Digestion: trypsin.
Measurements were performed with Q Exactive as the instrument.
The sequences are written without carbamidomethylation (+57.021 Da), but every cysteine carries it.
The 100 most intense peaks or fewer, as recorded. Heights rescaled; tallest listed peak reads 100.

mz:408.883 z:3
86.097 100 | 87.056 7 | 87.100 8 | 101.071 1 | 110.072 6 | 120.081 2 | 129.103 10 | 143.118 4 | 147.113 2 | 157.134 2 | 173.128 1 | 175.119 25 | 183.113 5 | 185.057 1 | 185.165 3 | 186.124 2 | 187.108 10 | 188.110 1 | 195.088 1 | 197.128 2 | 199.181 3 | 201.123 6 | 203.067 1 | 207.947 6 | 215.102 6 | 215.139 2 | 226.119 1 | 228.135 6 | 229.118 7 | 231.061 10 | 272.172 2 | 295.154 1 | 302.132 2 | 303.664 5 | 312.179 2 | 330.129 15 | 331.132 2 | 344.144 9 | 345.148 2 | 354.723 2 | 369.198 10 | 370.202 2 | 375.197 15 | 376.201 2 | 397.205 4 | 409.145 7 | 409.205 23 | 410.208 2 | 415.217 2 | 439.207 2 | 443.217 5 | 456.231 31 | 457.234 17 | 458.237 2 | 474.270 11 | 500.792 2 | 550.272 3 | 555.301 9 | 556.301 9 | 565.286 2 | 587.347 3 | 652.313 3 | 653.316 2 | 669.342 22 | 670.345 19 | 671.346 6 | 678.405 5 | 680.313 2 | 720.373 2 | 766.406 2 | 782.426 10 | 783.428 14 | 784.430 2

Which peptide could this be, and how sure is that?
IDDVLNVSGHR
Conf.: almost certain

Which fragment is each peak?
imm(L/I) at 86.097 | imm(N) at 87.056 | imm(L/I) iso1 at 87.100 | imm(H) at 110.072 | y1 at 175.119 | int(VS) at 187.108 | int(VS) iso1 at 188.110 | int(GH) at 195.088 | a2 at 201.123 | int(DD-CO) at 203.067 | int(DV) at 215.102 | int(LN) at 228.135 | b2 at 229.118 | int(DD) at 231.061 | y2-NH3 at 295.154 | y2 at 312.179 | int(DDV) at 330.129 | int(DDV) iso1 at 331.132 | b3 at 344.144 | b3 iso1 at 345.148 | y3 at 369.198 | y3 iso1 at 370.202 | a4 at 415.217 | y4-NH3 at 439.207 | b4 at 443.217 | y4 at 456.231 | y4 iso1 at 457.234 | y4 iso2 at 458.237 | y5 at 555.301 | b5 at 556.301 | y6-NH3 at 652.313 | y6 at 669.342 | y6 iso1 at 670.345 | y6 iso2 at 671.346 | y7 at 782.426

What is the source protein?
Acetyl-coenzyme A synthetase (acsA_2, A0AAE8NJZ9, Burkholderia cepacia), residues 536 to 546 (other genes whose proteins hold it: 7).

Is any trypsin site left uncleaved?
There are none.

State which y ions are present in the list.
y1, y2, y3, y4, y5, y6 and y7.